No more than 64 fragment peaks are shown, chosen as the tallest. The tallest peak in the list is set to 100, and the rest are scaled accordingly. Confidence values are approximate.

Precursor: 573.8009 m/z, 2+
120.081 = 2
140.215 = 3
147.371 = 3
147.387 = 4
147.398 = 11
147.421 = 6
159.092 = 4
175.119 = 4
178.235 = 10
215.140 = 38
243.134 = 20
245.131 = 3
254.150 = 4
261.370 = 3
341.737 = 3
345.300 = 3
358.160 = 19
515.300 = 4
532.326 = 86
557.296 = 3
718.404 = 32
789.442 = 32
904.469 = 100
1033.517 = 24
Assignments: {"immonium F": 120.081, "immonium W": 159.092, "y1": 175.119, "a2": 215.140, "b2": 243.134, "internal-PF": 245.131, "b3": 358.160, "y4-NH3": 515.300, "y4": 532.326, "y5": 718.404, "y6": 789.442, "y7": 904.469, "y8": 1033.517}
Interpretation: LEDAWPFIR [secure]
Calculated monoisotopic mass: 1145.5869 Da; Share of listed intensity explained: 88%; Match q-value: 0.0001; Observed mass: 1145.587 Da; Residues the ladder does not order: P6-I8

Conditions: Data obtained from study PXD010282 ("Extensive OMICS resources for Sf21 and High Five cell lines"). Organisms in this study: Spodoptera frugiperda and Trichoplusia ni. The digestion used trypsin. Fragment peaks have been charge-reduced to 1+ wherever their charge could be determined.